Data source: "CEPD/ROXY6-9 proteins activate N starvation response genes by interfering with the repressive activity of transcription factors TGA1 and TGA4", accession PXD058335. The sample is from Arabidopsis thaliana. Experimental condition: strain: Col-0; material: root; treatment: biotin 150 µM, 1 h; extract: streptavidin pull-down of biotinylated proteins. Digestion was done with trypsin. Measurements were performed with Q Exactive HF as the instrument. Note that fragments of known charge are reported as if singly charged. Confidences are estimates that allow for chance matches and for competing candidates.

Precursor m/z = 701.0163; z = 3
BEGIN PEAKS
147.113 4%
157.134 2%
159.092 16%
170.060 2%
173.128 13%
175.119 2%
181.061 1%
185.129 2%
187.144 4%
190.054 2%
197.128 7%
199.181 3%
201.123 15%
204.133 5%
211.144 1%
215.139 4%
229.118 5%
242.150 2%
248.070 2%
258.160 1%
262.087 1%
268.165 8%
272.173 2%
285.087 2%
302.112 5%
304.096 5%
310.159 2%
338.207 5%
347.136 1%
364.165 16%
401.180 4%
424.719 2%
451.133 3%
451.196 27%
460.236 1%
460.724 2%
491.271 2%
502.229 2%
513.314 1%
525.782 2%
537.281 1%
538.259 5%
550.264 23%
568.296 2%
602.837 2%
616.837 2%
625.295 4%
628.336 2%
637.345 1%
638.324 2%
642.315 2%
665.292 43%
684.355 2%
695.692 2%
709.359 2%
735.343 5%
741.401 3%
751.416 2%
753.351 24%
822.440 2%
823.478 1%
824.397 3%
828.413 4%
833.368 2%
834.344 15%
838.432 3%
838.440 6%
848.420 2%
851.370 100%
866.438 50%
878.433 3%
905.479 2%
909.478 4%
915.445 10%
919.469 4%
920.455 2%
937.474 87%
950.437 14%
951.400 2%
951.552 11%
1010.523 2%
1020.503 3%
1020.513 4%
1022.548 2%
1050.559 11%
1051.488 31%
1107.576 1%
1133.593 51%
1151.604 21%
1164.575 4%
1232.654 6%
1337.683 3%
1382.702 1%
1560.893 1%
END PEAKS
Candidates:
* DLTAHSQLAITVWDVSC[Carbamidomethyl]GK, 0.99
Modifications: carbamidomethylation on C17
Elemental formula: C91H145N25O30S
Mass error: -1.9 ppm
Backbone bonds with an ion: 15 of 18
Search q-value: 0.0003
Neutral mass: 2100.027 Da
Stretches of unproven order: D1-L2, T3-H5
Fragment ions:
* 147.113 = y1
* 157.134 = internal LA-CO
* 159.092 = imm(W)
* 185.129 = internal LA
* 187.144 = internal LT-CO
* 197.128 = internal LT-H2O
* 201.123 = a2
* 204.133 = y2
* 215.139 = internal LT
* 229.118 = b2
* 242.150 = internal QL
* 248.070 = internal SC[Carbamidomethyl]
* 302.112 = internal WD
* 347.136 = y3-NH3
* 364.165 = y3
* 401.180 = internal VWD
* 424.719 = b8-H2O^2
* 451.196 = y4
* 460.236 = b9-H2O^2
* 460.724 = b9-NH3^2
* 502.229 = internal TVWD
* 525.782 = b10^2
* 538.259 = b5
* 550.264 = y5
* 616.837 = b12-H2O^2
* 625.295 = b6
* 665.292 = y6
* 735.343 = b7-H2O
* 753.351 = b7
* 834.344 = y7-NH3
* 838.440 = a8
* 848.420 = b8-H2O
* 851.370 = y7
* 866.438 = b8
* 909.478 = a9
* 919.469 = b9-H2O
* 937.474 = b9
* 950.437 = y8
* 1050.559 = b10
* 1051.488 = y9
* 1133.593 = b11-H2O
* 1151.604 = b11
* 1164.575 = y10
* 1232.654 = b12-H2O